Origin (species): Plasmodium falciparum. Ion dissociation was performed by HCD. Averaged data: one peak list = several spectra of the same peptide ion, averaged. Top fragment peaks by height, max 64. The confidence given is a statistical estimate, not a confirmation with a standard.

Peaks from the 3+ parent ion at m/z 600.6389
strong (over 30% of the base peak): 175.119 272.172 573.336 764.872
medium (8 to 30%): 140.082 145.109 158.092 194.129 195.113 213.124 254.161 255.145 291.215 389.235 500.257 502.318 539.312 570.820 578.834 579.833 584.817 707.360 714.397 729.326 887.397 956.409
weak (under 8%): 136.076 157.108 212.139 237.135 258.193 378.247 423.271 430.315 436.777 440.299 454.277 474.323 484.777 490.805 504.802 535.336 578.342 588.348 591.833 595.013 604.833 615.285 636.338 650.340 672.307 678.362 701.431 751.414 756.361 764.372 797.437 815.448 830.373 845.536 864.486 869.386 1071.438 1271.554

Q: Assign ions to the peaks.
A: 175.119 is y_1, 272.172 is y_2, 258.193 is b_1, 573.336 is b_4, 845.536 is b_5, 423.271 is b_5^2+, 504.802 is b_6^2+, 584.817 is b_7^2+, 650.340 is b_8^2+, 707.360 is b_9^2+, 764.872 is b_10^2+, 157.108 is y_1-H2O, 158.092 is y_1-NH3, 254.161 is y_2-H2O, 255.145 is y_2-NH3, 440.299 is b_3-H2O, 756.361 is b_10-NH3^2+, 430.315 is a_3, 588.348 is int. SIDK[iTRAQ4plex], 136.076 is imm Y, 145.109 is intact tag

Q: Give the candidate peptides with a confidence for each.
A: [iTRAQ4plex]-ISIDK[iTRAQ4plex]YC[Carbamidomethyl]MNDPR
How sure: very high